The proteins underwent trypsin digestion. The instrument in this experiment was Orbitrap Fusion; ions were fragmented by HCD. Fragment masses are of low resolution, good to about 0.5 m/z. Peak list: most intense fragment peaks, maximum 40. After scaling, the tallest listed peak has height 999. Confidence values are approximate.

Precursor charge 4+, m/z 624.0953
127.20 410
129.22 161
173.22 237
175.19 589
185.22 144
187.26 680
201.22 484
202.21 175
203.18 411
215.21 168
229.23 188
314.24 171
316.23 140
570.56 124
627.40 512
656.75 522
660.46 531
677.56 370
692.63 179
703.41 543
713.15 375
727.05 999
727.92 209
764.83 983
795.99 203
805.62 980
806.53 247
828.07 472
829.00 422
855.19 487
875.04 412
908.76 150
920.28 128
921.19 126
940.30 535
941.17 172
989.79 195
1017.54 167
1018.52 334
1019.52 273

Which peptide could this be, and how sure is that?
AMLAEVGLVGKAPGRYNLHLGGNR 99%

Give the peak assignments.
175.19 [y1] | 185.22 [b2-H2O or b4-H2O^2] | 203.18 [b2] | 316.23 [b3] | 570.56 [y16^3 or b12^2] | 627.40 [y18^3] | 660.46 [y19^3 or b19^3] | 677.56 [y12^2] | 703.41 [y20^3] | 713.15 [y13^2] | 727.05 [y21^3] | 764.83 [y22^3] | 805.62 [y15^2] | 855.19 [y16^2] | 940.30 [y18^2] | 989.79 [y19^2 or b19^2]